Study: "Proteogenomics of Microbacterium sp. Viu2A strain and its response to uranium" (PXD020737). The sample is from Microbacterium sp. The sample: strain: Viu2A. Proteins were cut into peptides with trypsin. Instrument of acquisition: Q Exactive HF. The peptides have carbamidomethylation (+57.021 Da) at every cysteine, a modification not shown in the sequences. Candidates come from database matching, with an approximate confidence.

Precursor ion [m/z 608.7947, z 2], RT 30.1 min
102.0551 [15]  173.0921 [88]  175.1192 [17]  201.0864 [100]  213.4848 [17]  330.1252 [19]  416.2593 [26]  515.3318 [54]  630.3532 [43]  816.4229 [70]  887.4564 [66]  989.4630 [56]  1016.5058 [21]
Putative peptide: AEEAGEDVAAVR (confidence 0.99)
PTMs: none
Formula: C49H81N15O21
Mass error: +1.4 ppm
Explained intensity: 88%
Bond coverage: 7 of 11
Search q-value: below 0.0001
Neutral mass: 1215.575 Da
Stretches of unproven order: A1-E2, G5-E6, A9-V11
Fragment ions: 201.0864 is b2 | 173.0921 is a2 | 816.4229 is y8 | 887.4564 is y9 | 515.3318 is y5 | 630.3532 is y6 | 416.2593 is y4 | 1016.5058 is y10 | 330.1252 is b3 | 175.1192 is y1 | 102.0551 is Imm-E